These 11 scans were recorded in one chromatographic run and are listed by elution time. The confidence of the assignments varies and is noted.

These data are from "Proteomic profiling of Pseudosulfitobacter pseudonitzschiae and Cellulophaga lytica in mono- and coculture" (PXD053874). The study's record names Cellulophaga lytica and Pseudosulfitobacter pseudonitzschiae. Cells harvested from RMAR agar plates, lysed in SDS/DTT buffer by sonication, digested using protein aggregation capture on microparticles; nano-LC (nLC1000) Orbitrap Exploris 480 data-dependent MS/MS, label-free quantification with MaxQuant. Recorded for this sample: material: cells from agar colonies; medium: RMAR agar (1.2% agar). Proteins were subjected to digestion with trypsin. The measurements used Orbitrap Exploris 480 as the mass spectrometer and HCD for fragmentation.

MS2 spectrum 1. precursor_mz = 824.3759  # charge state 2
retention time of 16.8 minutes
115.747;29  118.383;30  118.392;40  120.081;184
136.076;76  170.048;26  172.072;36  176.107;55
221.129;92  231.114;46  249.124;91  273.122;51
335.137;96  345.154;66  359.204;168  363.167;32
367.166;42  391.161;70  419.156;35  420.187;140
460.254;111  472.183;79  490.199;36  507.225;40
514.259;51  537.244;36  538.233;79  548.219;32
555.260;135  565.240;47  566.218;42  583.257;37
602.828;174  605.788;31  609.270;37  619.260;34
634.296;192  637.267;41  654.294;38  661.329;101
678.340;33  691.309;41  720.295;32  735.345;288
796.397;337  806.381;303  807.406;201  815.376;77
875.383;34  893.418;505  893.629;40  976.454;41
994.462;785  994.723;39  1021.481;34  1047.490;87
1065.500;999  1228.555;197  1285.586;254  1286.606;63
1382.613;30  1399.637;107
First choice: FTNGYATSATC[+71.0371]TPSR
Certainty: fairly confident
What each peak is: 359.204 -> y3; 460.254 -> y4; 634.296 -> y5; 735.345 -> y6; 806.381 -> y7; 893.418 -> y8; 994.462 -> y9; 1065.500 -> y10; 1228.555 -> y11; 1285.586 -> y12; 1399.637 -> y13; 249.124 -> b2; 363.167 -> b3; 420.187 -> b4; 583.257 -> b5; 654.294 -> b6; 976.454 -> y9-18; 1047.490 -> y10-18; 605.788 -> y11-18^2+; 1382.613 -> y13-17; 691.309 -> y13-18^2+; 231.114 -> b2-18; 345.154 -> b3-18; 565.240 -> b5-18; 566.218 -> b5-17; 637.267 -> b6-17; 221.129 -> a2; 555.260 -> a5; 815.376 -> parent-18^2+; 172.072 -> int. NG; 273.122 -> int. TNG; 335.137 -> int. NGY; 120.081 -> F immonium; 136.076 -> Y immonium

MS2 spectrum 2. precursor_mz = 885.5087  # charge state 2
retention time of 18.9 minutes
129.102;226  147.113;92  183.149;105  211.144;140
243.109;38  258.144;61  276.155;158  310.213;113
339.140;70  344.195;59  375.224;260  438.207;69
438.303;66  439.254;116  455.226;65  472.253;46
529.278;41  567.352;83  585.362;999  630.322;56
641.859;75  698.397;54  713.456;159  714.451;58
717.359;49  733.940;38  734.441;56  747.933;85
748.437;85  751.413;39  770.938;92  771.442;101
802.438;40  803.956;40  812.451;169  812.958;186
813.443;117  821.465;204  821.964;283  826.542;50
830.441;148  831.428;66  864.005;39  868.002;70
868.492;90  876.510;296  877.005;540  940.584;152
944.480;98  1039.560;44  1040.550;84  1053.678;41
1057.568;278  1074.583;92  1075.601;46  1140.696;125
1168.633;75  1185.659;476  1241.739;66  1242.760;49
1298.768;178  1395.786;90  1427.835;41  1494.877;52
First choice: KTNQGTSINLKPIVEK
Certainty: confident
Formula: C77H136N22O25
Theoretical neutral mass: 1769.0047 Da
Precursor error: -1.0 ppm
Bond coverage: 15 of 15
Stretches of unproven order: none
What each peak is: 147.113 -> y1; 276.155 -> y2; 375.224 -> y3; 585.362 -> y5; 713.456 -> y6; 826.542 -> y7; 940.584 -> y8; 1053.678 -> y9; 1140.696 -> y10; 1241.739 -> y11; 1298.768 -> y12; 770.938 -> y14^2+; 821.465 -> y15^2+; 344.195 -> b3; 472.253 -> b4; 529.278 -> b5; 630.322 -> b6; 717.359 -> b7; 830.441 -> b8; 944.480 -> b9; 1057.568 -> b10; 1185.659 -> b11; 641.859 -> b12^2+; 1395.786 -> b13; 698.397 -> b13^2+; 1494.877 -> b14; 747.933 -> b14^2+; 812.451 -> b15^2+; 129.102 -> y1-18; 258.144 -> y2-18; 567.352 -> y5-18; 812.958 -> y15-17^2+; 455.226 -> b4-17; 1039.560 -> b10-18; 1040.550 -> b10-17; 1168.633 -> b11-17; 803.956 -> b15-17^2+; 802.438 -> a8; 876.510 -> parent-18^2+; 877.005 -> parent-17^2+; 183.149 -> int. PI-28; 211.144 -> int. PI; 243.109 -> int. NQ; 310.213 -> int. PIV; 439.254 -> int. PIVE; 748.437 -> b14^2+ 13C; 771.442 -> y14^2+ 13C; 821.964 -> y15^2+ 13C

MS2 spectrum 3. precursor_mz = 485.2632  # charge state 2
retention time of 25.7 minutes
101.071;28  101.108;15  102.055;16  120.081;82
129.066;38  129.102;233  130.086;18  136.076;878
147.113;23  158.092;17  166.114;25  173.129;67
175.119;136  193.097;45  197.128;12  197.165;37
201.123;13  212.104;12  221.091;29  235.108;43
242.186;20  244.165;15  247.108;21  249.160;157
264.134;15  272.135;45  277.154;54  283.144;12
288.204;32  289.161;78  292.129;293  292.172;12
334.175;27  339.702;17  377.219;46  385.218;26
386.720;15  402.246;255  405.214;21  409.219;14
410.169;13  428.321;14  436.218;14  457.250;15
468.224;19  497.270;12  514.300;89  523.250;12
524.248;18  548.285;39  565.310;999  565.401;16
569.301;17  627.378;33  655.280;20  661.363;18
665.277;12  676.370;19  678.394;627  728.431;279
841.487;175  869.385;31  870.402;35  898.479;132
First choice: AGYLYLNR
Certainty: confident
Formula: C45H68N12O12
Theoretical neutral mass: 968.5080 Da
Precursor error: +4.0 ppm
Bond coverage: 7 of 7
Stretches of unproven order: none
What each peak is: 175.119 -> y1; 289.161 -> y2; 402.246 -> y3; 565.310 -> y4; 678.394 -> y5; 339.702 -> y5^2+; 898.479 -> y7; 129.066 -> b2; 292.129 -> b3; 405.214 -> b4; 158.092 -> y1-17; 272.135 -> y2-17; 385.218 -> y3-17; 548.285 -> y4-17; 661.363 -> y5-17; 101.071 -> a2; 264.134 -> a3; 377.219 -> a4; 193.097 -> int. GY-28; 221.091 -> int. GY; 249.160 -> int. YL-28; 277.154 -> int. YL; 334.175 -> int. GYL; 136.076 -> Y immonium

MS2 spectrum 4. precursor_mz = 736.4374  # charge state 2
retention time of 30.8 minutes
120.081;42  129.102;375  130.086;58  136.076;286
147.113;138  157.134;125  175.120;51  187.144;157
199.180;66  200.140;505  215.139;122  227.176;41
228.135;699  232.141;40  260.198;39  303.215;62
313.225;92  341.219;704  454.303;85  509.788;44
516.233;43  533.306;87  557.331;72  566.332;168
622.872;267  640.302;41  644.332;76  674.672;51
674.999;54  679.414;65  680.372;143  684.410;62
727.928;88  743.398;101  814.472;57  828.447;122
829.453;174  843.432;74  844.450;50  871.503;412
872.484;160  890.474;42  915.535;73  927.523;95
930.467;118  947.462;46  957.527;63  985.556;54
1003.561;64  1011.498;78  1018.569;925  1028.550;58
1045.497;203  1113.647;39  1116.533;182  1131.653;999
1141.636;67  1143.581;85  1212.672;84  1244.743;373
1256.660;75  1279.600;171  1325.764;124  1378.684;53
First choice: NLIIFGTRPEAIK
Certainty: confident
Formula: C68H114N18O18
Theoretical neutral mass: 1470.8558 Da
Precursor error: +3.0 ppm
Bond coverage: 10 of 12
Stretches of unproven order: T7-R8, P9-E10
What each peak is: 147.113 -> y1; 260.198 -> y2; 557.331 -> y5; 814.472 -> y7; 871.503 -> y8; 1018.569 -> y9; 509.788 -> y9^2+; 1131.653 -> y10; 566.332 -> y10^2+; 1244.743 -> y11; 622.872 -> y11^2+; 679.414 -> y12^2+; 228.135 -> b2; 341.219 -> b3; 454.303 -> b4; 915.535 -> b8; 1141.636 -> b10; 1212.672 -> b11; 1325.764 -> b12; 129.102 -> y1-18; 130.086 -> y1-17; 1113.647 -> y10-18; 200.140 -> a2; 313.225 -> a3; 727.928 -> parent-17^2+; 199.180 -> int. LI-28; 227.176 -> int. LI; 120.081 -> F immonium
Probable co-eluting peptide: AIKSGELEVYADSYFTEKR, charge 3, m/z 736.04; its peaks: 175.120 -> y1; 303.215 -> y2; 533.306 -> y4; 680.372 -> y5; 828.447 -> b8; 843.432 -> y6; 930.467 -> y7; 1045.497 -> y8; 1116.533 -> y9; 1279.600 -> y10

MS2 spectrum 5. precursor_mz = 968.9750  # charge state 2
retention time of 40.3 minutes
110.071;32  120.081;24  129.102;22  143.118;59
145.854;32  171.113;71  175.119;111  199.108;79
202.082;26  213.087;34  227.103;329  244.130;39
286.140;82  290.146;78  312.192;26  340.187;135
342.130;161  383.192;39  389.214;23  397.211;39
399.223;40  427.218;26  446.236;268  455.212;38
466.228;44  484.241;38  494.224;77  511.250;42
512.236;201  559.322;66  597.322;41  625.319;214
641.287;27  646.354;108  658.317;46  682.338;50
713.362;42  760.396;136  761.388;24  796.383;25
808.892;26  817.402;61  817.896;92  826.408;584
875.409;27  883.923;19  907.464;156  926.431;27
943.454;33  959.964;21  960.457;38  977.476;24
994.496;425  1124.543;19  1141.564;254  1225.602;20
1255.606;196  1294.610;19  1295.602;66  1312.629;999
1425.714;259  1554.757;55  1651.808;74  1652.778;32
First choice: GLDPEIGNFSFNSIGVDR
Certainty: confident
Formula: C85H129N23O29
Theoretical neutral mass: 1935.9327 Da
Precursor error: +1.4 ppm
Bond coverage: 16 of 17
Stretches of unproven order: G1-L2
What each peak is: 175.119 -> y1; 290.146 -> y2; 389.214 -> y3; 446.236 -> y4; 559.322 -> y5; 646.354 -> y6; 760.396 -> y7; 907.464 -> y8; 994.496 -> y9; 1141.564 -> y10; 1255.606 -> y11; 1312.629 -> y12; 1425.714 -> y13; 713.362 -> y13^2+; 1554.757 -> y14; 1651.808 -> y15; 826.408 -> y15^2+; 883.923 -> y16^2+; 171.113 -> b2; 286.140 -> b3; 383.192 -> b4; 512.236 -> b5; 625.319 -> b6; 682.338 -> b7; 796.383 -> b8; 943.454 -> b9; 977.476 -> y9-17; 1124.543 -> y10-17; 1294.610 -> y12-18; 1295.602 -> y12-17; 817.402 -> y15-18^2+; 817.896 -> y15-17^2+; 875.409 -> y16-17^2+; 494.224 -> b5-18; 926.431 -> b9-17; 143.118 -> a2; 484.241 -> a5; 597.322 -> a6; 959.964 -> parent-18^2+; 960.457 -> parent-17^2+; 199.108 -> int. PE-28; 202.082 -> int. NS; 213.087 -> int. DP; 227.103 -> int. PE; 340.187 -> int. PEI; 342.130 -> int. DPE; 397.211 -> int. PEIG; 455.212 -> int. LDPE; 511.250 -> int. PEIGN; 658.317 -> int. PEIGNF; 120.081 -> F immonium

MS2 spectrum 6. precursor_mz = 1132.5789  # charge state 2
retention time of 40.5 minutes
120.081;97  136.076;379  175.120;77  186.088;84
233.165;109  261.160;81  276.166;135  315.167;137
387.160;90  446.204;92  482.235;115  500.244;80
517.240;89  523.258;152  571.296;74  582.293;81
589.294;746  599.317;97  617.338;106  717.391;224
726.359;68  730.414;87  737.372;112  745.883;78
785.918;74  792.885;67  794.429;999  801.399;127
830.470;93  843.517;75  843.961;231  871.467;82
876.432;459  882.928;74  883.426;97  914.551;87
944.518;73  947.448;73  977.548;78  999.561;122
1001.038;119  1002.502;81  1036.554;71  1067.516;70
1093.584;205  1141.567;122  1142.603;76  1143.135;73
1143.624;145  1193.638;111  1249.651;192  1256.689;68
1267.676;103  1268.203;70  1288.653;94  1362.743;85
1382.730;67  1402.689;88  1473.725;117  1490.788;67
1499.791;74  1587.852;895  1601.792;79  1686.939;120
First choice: FIFDIENENDLALINEAKR
Certainty: fairly confident
Formula: C101H158N26O33
Theoretical neutral mass: 2263.1485 Da
Precursor error: -2.3 ppm
Bond coverage: 9 of 18
Stretches of unproven order: F1-I2, F3-D4, I5-E6, N7-E8, N9-L11, N15-K18
What each peak is: 175.120 -> y1; 617.338 -> y5; 730.414 -> y6; 843.517 -> y7; 914.551 -> y8; 1256.689 -> y11; 1499.791 -> y13; 871.467 -> y15^2+; 1002.502 -> y17^2+; 261.160 -> b2; 523.258 -> b4; 599.317 -> y5-18; 233.165 -> a2; 120.081 -> F immonium

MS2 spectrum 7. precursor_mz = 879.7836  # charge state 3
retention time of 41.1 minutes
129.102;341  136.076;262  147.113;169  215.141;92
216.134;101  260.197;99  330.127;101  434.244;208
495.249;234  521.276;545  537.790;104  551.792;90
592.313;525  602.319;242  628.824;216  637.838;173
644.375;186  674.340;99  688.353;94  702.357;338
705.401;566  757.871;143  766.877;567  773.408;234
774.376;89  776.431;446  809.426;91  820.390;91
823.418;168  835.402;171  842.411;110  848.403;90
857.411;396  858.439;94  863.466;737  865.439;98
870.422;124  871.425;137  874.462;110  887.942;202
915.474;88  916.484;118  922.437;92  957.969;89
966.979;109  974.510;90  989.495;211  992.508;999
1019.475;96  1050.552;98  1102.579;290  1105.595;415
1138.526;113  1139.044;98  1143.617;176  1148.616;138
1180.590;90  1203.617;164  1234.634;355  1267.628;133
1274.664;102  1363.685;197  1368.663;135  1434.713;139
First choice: SKSGKDAVTDITAEELESALASC[+71.0371]LK
Certainty: fairly confident
What each peak is: 147.113 -> y1; 260.197 -> y2; 434.244 -> y3; 521.276 -> y4; 592.313 -> y5; 705.401 -> y6; 776.431 -> y7; 863.466 -> y8; 992.508 -> y9; 1105.595 -> y10; 1234.634 -> y11; 1363.685 -> y12; 1434.713 -> y13; 216.134 -> b2; 674.340 -> b7; 773.408 -> b8; 874.462 -> b9; 989.495 -> b10; 495.249 -> b10^2+; 1102.579 -> b11; 551.792 -> b11^2+; 1203.617 -> b12; 602.319 -> b12^2+; 1274.664 -> b13; 637.838 -> b13^2+; 702.357 -> b14^2+; 766.877 -> b15^2+; 823.418 -> b16^2+; 887.942 -> b17^2+; 966.979 -> b19^2+; 129.102 -> y1-18; 974.510 -> y9-18; 628.824 -> b13-18^2+; 757.871 -> b15-18^2+; 957.969 -> b19-18^2+; 215.141 -> int. IT; 330.127 -> int. AEE

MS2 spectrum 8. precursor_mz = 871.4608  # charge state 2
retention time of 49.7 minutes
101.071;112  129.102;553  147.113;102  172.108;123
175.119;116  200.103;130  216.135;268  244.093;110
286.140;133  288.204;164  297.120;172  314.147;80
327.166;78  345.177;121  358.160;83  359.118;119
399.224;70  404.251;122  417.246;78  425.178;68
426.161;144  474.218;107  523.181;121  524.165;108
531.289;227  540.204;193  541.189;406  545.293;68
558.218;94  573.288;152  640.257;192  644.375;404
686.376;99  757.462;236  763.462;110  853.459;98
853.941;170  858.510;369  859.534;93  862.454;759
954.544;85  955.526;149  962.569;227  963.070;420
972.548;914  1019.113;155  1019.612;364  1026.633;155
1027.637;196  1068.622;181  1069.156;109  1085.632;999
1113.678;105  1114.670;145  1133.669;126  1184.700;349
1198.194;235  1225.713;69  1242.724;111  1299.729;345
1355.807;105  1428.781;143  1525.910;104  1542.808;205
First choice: QANEDVLNTILNEIR
Certainty: confident
Formula: C73H124N22O27
Theoretical neutral mass: 1740.9006 Da
Precursor error: +3.7 ppm
Bond coverage: 13 of 14
Stretches of unproven order: Q1-A2
What each peak is: 175.119 -> y1; 288.204 -> y2; 417.246 -> y3; 531.289 -> y4; 644.375 -> y5; 757.462 -> y6; 858.510 -> y7; 972.548 -> y8; 1085.632 -> y9; 1184.700 -> y10; 1299.729 -> y11; 1428.781 -> y12; 1542.808 -> y13; 200.103 -> b2; 314.147 -> b3; 558.218 -> b5; 954.544 -> y8-18; 955.526 -> y8-17; 297.120 -> b3-17; 425.178 -> b4-18; 426.161 -> b4-17; 540.204 -> b5-18; 541.189 -> b5-17; 640.257 -> b6-17; 101.071 -> a1; 172.108 -> a2; 862.454 -> parent-18^2+; 244.093 -> int. NE; 359.118 -> int. NED
Probable co-eluting peptide: SKEEVIGDIIGLLQSPAKNVISGLK, charge 3, m/z 870.17; its peaks: 147.113 -> y1; 216.135 -> b2; 345.177 -> b3; 404.251 -> y4; 474.218 -> b4; 573.288 -> b5; 686.376 -> b6; 1026.633 -> y10

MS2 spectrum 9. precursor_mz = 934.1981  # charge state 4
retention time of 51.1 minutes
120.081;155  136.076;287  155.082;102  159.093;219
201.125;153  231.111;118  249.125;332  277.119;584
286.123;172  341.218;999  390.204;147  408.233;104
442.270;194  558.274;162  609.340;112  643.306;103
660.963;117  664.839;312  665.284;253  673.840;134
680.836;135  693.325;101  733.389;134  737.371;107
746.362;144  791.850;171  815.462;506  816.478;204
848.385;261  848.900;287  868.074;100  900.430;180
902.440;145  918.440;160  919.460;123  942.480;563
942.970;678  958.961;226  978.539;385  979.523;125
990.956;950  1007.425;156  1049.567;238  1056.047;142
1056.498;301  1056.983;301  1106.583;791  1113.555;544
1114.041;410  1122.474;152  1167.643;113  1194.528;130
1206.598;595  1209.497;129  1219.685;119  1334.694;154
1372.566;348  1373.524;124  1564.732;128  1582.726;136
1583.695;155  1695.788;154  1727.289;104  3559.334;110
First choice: MPNNKEVFTALTYLMPGMPLIYSGQEYDM[Oxidation]AHR
Certainty: tentative
What each peak is: 1122.474 -> y9; 1209.497 -> y10; 1372.566 -> y11; 1695.788 -> y14; 848.385 -> y14^2+; 990.956 -> y17^2+; 660.963 -> y17^3+; 1194.528 -> y20^2+; 868.074 -> y22^3+; 673.840 -> b12^2+; 558.274 -> b10-17^2+; 664.839 -> b12-18^2+; 746.362 -> b13-18^2+; 286.123 -> int. MPG; 609.340 -> int. PGMPLI; 120.081 -> F immonium; 136.076 -> Y immonium

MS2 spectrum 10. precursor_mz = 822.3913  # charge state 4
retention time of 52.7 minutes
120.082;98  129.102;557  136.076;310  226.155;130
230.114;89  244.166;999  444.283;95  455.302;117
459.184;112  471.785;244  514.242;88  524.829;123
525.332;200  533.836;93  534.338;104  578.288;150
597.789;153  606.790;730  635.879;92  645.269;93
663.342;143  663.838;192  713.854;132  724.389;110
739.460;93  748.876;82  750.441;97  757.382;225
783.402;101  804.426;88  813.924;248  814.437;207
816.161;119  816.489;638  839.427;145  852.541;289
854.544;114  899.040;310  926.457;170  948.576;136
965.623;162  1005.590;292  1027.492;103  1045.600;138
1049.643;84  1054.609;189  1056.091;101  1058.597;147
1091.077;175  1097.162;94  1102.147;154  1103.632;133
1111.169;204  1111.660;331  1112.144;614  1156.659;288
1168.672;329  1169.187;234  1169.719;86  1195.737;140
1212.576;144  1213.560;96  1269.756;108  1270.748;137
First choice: SDQQWFGEYVGTYVLSTLGGATSDQAHAAAR
Certainty: fairly confident
Formula: C144H212N40O49
Theoretical neutral mass: 3285.5327 Da
Precursor error: +1.0 ppm
Bond coverage: 12 of 30
Stretches of unproven order: S1-Q4, F6-V14, G20-A21, Q25-R31
What each peak is: 724.389 -> y7; 839.427 -> y8; 926.457 -> y9; 1027.492 -> y10; 514.242 -> y10^2+; 578.288 -> y12^2+; 1212.576 -> y13; 606.790 -> y13^2+; 663.342 -> y14^2+; 713.854 -> y15^2+; 757.382 -> y16^2+; 813.924 -> y17^2+; 459.184 -> b4; 645.269 -> b5; 597.789 -> y13-18^2+; 748.876 -> y16-17^2+; 230.114 -> int. GAT; 120.082 -> F immonium; 136.076 -> Y immonium; 663.838 -> y14^2+ 13C
Probable co-eluting peptide: KLNVNVALLTQIVDKELQSLPK, charge 3, m/z 821.83; its peaks: 244.166 -> y2; 444.283 -> y4; 455.302 -> b4; 852.541 -> b8; 965.623 -> b9; 1269.756 -> y11

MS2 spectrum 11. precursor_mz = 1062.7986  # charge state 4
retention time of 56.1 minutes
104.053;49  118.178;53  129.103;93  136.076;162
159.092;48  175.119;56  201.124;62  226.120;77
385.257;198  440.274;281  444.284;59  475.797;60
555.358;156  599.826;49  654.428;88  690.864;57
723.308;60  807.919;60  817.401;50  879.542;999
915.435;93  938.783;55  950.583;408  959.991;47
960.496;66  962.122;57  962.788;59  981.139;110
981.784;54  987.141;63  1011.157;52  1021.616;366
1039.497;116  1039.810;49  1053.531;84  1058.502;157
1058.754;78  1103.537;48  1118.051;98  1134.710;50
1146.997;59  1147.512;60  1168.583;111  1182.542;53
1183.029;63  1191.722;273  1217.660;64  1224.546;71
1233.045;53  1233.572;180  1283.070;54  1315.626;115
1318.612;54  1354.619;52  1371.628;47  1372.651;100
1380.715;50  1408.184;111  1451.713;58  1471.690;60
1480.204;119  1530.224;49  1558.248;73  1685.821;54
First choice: DINQDHPKLKELLENMWETMYNASGVGLAAPQVGLPLR
Certainty: fairly confident
Formula: C188H299N51O57S2
Theoretical neutral mass: 4247.1507 Da
Precursor error: +3.4 ppm
Bond coverage: 12 of 37
Stretches of unproven order: D1-H6, P7-M16, W17-A23, S24-V26, P31-Q32, G34-L35, P36-L37
What each peak is: 175.119 -> y1; 385.257 -> y3; 555.358 -> y5; 654.428 -> y6; 879.542 -> y8; 440.274 -> y8^2+; 950.583 -> y9; 475.797 -> y9^2+; 1021.616 -> y10; 1134.710 -> y11; 1191.722 -> y12; 723.308 -> b6; 959.991 -> b16^2+; 938.783 -> b23^3+; 201.124 -> a2; 226.120 -> int. PQ; 104.053 -> M immonium; 136.076 -> Y immonium; 159.092 -> W immonium; 960.496 -> b16^2+ 13C